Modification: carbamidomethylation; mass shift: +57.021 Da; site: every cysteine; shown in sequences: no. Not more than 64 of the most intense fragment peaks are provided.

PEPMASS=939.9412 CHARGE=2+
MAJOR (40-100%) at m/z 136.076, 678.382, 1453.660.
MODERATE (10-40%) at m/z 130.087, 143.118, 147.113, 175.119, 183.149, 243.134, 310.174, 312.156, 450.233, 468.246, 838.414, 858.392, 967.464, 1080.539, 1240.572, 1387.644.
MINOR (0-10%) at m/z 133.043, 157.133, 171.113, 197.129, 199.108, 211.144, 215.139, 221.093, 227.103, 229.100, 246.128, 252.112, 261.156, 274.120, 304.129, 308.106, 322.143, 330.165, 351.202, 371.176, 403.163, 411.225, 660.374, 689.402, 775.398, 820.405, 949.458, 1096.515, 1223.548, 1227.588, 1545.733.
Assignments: 147.113 y1 +K, 310.174 y2 +Y, 411.225 y3 +T, 468.246 y4 +G, 678.382 y6 +PI, 838.414 y7 +C, 967.464 y8 +E, 1080.539 y9 +L, 1240.572 y10 +C, 1387.644 y11 +F, 171.113 b2 +GL, 130.087 y1-17, 450.233 y4-18, 660.374 y6-18, 820.405 y7-18, 949.458 y8-18, 1223.548 y10-17, 143.118 a2, 183.149 int PI-28, 211.144 int PI, 215.139 int LE-28, 221.093 int YG, 243.134 int LE, 304.129 int YGT-18, 308.106 int FC, 322.143 int YGT, 371.176 int CPI, 403.163 int CLE, 133.043 immonium C(cam), 136.076 immonium Y
Sequences that fit:
#1 GLYGTFCLECPIGTYK (prob. 0.99)
Molecular formula: C85H127N19O25S2
Calculated mass: 1877.8692 Da
Precursor error: -0.7 ppm
Cleavages seen: 11 of 15
Neutral mass: 1877.868 Da

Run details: The sample was prepared from Arabidopsis thaliana. The study sought candidate interactors of post-Golgi Rab GTPases in Arabidopsis roots. GFP-tagged RAB-A5c, RAB-A2a and RAB-G3f were pulled down with anti-GFP beads from crosslinked microsomes, with untagged wild-type Col-0 plants as control, about three replicates per line. Interactor lists were ranked by comparing the proteomes. Recorded for this sample: strain: Col-0; material: roots; treatment: naphthyl acetic acid; dose: 5 µM; time: 3 days after treatment (17 days growth); medium: 0.3x Murashige and Skoog, 1% sucrose, liquid; extract: anti-GFP co-immunoprecipitation of crosslinked microsomes. Proteins were cut into peptides with trypsin. Acquisition instrument: Q Exactive.